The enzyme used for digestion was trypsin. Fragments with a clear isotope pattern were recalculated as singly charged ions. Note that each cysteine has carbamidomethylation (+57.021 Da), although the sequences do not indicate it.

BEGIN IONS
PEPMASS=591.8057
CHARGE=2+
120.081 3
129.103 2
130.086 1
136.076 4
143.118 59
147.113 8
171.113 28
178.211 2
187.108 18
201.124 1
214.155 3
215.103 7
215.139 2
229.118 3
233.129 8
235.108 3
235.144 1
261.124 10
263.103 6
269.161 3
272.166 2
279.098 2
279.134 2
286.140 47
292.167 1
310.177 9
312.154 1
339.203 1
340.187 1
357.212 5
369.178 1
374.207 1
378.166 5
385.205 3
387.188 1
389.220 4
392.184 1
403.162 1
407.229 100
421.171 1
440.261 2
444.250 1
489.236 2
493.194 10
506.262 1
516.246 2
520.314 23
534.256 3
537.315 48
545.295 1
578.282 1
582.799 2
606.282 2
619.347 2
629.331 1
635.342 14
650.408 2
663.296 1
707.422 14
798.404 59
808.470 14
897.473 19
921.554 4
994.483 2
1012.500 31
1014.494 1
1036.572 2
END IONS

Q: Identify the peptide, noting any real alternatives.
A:
#1 GLDVYDIPYK (prob. 99%)

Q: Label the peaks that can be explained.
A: 129.103 [y1-H2O] | 130.086 [y1-NH3] | 136.076 [Y immonium] | 143.118 [a2] | 147.113 [y1] | 171.113 [b2] | 187.108 [DV-CO internal] | 201.124 [LD-CO internal] | 215.103 [DV internal] | 229.118 [LD internal] | 233.129 [PY-CO internal] | 261.124 [PY internal] | 279.098 [YD internal] | 286.140 [b3] | 292.167 [y2-H2O] | 310.177 [y2] | 357.212 [a4] | 374.207 [IPY internal] | 378.166 [DVY internal] | 385.205 [b4] | 389.220 [y3-H2O] | 392.184 [YDI internal] | 407.229 [y3] | 489.236 [YDIP internal] | 493.194 [DVYD internal] | 520.314 [y4] | 582.799 [parent-H2O²⁺] | 635.342 [y5] | 663.296 [b6] | 798.404 [y6] | 897.473 [y7] | 994.483 [y8-H2O] | 1012.500 [y8]

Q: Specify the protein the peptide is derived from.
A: ATP-dependent RNA helicase (LOC113494392, A0A7E5VJX9, Trichoplusia ni), residues 241 to 250.

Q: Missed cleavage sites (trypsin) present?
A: It has none.